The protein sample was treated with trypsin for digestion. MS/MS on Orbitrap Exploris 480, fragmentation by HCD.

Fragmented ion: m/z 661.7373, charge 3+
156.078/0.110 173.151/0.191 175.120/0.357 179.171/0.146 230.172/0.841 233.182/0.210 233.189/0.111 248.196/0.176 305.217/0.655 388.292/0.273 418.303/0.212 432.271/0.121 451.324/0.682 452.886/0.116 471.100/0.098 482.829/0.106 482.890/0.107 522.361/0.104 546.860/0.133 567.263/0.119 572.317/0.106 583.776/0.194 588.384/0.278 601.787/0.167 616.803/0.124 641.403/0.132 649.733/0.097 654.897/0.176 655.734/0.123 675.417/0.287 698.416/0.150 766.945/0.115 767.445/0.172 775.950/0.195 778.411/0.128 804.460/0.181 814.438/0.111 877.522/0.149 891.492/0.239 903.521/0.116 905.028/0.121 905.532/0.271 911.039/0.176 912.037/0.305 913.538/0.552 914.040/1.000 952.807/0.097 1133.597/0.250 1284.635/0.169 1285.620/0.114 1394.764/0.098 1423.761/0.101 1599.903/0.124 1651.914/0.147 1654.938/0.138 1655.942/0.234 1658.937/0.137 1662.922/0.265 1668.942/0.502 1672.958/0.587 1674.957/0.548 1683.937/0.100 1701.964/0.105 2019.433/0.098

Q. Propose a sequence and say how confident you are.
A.
- (+304.21)-LK(+304.21)NQSESHK(+304.21), probability 0.99

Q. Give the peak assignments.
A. 305.22 is tag ion, 418.30 is b1, 451.32 is y1, 482.83 is b3^2, 546.86 is b4^2, 588.38 is y2, 654.90 is b6^2, 655.73 is prec-H2O^3, 675.42 is y3, 698.42 is b7^2, 766.95 is b8^2, 767.45 is b8^2 isotope, 804.46 is y4, 891.49 is y5, 1133.60 is y7

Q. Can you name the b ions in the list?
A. b1, b3, b4, b6, b7 and b8.

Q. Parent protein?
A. Early endosome antigen 1 (Eea1, Q8BL66), residues 584 to 592.

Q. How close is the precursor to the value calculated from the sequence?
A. Calculated m/z: 661.7316; error: +8.6 ppm.

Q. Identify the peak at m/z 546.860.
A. The signal at m/z 546.860 corresponds to b4^2, namely the first 4 residues (LKNQ), charge 2+.